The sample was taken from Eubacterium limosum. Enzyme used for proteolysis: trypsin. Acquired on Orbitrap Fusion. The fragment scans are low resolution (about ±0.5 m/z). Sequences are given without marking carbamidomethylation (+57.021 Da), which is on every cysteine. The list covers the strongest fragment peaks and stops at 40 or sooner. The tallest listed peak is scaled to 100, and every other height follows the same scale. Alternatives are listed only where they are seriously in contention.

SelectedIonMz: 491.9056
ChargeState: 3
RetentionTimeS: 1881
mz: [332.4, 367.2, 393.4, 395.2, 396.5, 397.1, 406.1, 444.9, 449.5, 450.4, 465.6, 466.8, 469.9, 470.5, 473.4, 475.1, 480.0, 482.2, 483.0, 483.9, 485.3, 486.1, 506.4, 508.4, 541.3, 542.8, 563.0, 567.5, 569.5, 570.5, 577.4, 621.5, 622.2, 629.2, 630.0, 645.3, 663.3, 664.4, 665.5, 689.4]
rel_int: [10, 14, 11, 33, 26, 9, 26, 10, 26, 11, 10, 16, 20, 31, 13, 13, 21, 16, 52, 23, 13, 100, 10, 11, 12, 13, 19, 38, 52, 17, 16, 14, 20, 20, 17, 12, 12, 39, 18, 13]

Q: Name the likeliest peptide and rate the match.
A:
#1 ACGASESFSALVFK, 0.99

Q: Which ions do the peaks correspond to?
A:
ion	m/z
b7(2+)	332.4
y3	393.4
precursor-18(3+)	486.1
y4	506.4
b11(2+)	541.3
y5	577.4
b7	663.3
y6	664.4
y6 isotope	665.5

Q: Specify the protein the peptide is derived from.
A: Elongation factor G (fusA, A0AAC9QUZ2), residues 297 to 310 (other genes whose proteins hold it: 1).